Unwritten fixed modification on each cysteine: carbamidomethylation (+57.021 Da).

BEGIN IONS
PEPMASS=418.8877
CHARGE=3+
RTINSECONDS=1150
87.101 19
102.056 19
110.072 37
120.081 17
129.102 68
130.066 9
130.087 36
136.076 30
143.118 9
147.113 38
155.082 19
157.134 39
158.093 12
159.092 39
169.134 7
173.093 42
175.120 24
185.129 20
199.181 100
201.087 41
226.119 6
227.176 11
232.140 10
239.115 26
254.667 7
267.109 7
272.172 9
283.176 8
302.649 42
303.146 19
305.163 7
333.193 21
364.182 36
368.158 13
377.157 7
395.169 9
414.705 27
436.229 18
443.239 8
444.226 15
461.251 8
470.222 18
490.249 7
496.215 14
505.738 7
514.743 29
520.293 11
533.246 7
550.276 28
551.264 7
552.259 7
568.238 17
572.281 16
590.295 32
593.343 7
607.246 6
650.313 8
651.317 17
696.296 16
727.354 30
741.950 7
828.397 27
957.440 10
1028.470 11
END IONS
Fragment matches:
147.113	y1
333.193	y2
461.251	y3
590.295	y4
727.354	y5
364.182	y5++
828.397	y6
414.705	y6++
957.440	y7
1028.470	y8
514.743	y8++
227.176	b2
129.102	y1-H2O
130.087	y1-NH3
443.239	y3-H2O
444.226	y3-NH3
572.281	y4-H2O
470.222	y7-H2O++
505.738	y8-H2O++
199.181	a2
157.134	int IA-CO
173.093	int AE-CO
185.129	int IA
201.087	int AE
239.115	int TH
267.109	int HE
368.158	int ETH
377.157	int HEQ-H2O
395.169	int HEQ
496.215	int THEQ
102.056	imm E
110.072	imm H
159.092	imm W
Peptide: IIAETHEQWK (confidence 0.99)
Mods: none | Chemical formula: C57H87N15O17 | Precursor error: +0.7 ppm | Matched intensity: 67% | Bonds covered: 8 of 9 | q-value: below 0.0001 | Taxon: Echinococcus multilocularis | Observed mass: 1253.641 Da | Order taken from the database: none

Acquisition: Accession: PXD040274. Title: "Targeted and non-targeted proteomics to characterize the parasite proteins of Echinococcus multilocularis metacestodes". Derived from Echinococcus multilocularis. The proteins were cleaved with trypsin. Fragmentation used: HCD.